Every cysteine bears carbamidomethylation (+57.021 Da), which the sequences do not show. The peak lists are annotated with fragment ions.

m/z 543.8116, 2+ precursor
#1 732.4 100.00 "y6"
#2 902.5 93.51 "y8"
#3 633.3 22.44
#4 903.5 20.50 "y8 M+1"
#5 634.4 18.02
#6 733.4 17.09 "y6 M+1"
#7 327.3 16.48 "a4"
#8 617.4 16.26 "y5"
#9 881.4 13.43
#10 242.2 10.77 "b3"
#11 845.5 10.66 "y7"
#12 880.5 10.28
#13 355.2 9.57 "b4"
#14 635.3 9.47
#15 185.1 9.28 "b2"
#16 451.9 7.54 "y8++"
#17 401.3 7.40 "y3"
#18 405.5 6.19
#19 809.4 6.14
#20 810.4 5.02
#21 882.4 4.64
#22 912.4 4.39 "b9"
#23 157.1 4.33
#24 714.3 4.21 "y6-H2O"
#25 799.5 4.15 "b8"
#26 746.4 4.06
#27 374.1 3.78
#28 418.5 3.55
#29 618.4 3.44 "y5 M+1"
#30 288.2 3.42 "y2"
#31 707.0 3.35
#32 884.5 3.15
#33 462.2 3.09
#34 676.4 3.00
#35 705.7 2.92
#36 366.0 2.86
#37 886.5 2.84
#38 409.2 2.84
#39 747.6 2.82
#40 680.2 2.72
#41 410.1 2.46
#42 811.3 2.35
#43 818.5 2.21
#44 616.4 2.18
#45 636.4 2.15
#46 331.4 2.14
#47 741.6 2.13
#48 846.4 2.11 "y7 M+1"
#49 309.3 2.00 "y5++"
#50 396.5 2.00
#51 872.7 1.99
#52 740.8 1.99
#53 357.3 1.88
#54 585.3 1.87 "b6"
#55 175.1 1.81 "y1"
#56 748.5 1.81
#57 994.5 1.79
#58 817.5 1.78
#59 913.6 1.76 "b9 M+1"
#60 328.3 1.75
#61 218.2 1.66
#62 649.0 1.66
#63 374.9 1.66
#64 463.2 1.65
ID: ALGIDDTLIR, probability 99%
Modified residues: none | Calculated mass: 1085.6081 Da | Precursor error: +0.5 ppm | Explained intensity: 66% | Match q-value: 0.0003 | Protein match: Cystathionine gamma-synthase (B9G79_00685, A0A1Z3ND33) | Position in protein: 353-362 | Species: Bdellovibrio bacteriovorus | Neutral mass: 1085.609 Da

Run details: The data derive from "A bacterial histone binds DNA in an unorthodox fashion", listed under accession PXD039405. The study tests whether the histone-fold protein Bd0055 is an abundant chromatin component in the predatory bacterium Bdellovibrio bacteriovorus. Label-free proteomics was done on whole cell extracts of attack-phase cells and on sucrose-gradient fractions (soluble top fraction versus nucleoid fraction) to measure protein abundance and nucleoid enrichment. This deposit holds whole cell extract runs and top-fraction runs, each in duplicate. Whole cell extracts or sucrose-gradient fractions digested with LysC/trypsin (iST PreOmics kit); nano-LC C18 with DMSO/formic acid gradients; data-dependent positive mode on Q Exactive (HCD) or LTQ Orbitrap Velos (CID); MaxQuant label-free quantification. Sample details: organism: Bdellovibrio bacteriovorus; material: cells; extract: sucrose gradient top fraction (soluble cytosolic proteins); method: LTQ Orbitrap Velos, CID, 120 min stepped gradient. Peptides were produced with trypsin as the protease. Fragmentation: CID. Low-resolution MS/MS; allow 0.5 m/z on fragment masses.